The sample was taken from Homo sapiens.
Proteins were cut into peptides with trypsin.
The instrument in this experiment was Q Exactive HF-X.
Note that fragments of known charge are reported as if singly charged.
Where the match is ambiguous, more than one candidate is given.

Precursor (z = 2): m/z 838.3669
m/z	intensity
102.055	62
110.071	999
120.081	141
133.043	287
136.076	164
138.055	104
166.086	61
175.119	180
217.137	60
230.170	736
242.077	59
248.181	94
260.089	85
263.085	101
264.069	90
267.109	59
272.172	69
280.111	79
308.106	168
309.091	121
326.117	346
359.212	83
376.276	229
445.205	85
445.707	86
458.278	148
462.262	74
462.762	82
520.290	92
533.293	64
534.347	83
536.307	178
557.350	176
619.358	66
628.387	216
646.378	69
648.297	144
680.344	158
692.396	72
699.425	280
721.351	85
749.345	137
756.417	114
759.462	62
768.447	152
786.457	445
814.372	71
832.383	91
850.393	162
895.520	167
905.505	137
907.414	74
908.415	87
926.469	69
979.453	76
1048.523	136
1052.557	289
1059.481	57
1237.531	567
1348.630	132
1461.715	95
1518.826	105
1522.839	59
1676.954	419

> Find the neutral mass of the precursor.
Evaluating 2 × (m/z − 1.00728) gives 1674.719 Da.

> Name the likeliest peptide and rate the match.
(+229.16)-GSC(+57.02)NTTGAGSDIC(+57.02)F
Chance of being right: 99%

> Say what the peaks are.
120.081 → imm F
133.043 → imm C(cam)
166.086 → y1
230.170 → tag ion
308.106 → y2-H2O
326.117 → y2
648.297 → b4
721.351 → a5
749.345 → b5
832.383 → b6-H2O
850.393 → b6
907.414 → b7
1237.531 → b11

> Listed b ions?
b4, b5, b6, b7 and b11.